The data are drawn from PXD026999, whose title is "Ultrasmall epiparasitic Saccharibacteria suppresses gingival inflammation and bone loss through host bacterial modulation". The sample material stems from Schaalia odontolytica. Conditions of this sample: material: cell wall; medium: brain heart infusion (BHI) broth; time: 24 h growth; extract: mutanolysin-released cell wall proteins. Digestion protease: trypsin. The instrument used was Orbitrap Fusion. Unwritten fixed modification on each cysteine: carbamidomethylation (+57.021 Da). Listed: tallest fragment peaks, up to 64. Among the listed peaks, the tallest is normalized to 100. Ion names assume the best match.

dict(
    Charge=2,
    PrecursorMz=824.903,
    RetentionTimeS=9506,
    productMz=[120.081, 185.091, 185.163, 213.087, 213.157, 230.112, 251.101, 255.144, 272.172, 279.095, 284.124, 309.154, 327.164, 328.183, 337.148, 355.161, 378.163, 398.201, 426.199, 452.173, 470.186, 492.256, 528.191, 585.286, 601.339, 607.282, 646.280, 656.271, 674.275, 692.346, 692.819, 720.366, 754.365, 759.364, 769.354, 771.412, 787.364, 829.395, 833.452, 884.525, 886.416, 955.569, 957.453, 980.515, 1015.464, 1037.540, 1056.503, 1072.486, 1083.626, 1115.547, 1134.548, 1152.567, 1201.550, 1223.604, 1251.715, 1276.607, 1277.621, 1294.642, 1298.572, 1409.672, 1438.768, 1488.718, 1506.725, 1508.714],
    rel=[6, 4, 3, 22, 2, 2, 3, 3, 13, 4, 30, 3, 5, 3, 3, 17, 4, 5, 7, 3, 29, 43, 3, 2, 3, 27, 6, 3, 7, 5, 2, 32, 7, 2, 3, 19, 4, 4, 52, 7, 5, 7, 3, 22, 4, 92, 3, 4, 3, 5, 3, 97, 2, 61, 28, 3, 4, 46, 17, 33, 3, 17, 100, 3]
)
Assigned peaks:
120.081  F immonium
185.091  internal-PD-CO
213.087  internal-PD
255.144  y2-NH3
272.172  y2
284.124  internal-APD
327.164  a4
337.148  b4-H2O
355.161  b4
398.201  a5
426.199  b5
470.186  internal-PDAAD
492.256  y4
607.282  y5
720.366  y6
833.452  y7
980.515  y8
1037.540  y9
1134.548  y10-H2O
1152.567  y10
1223.604  y11
1277.621  y12-NH3
1294.642  y12
1409.672  y13
1488.718  y14-H2O
1506.725  y14
Best match: AAPDAADGFLLDGYPR
ID confidence: 0.99
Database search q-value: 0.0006
Protein match: Adenylate kinase (adk, A0A0V8RY39)
Position in protein: 74-89
Species: Schaalia odontolytica
Termini: one end was not made by the enzyme
Order not shown by the fragments: G13-Y14, P15-R16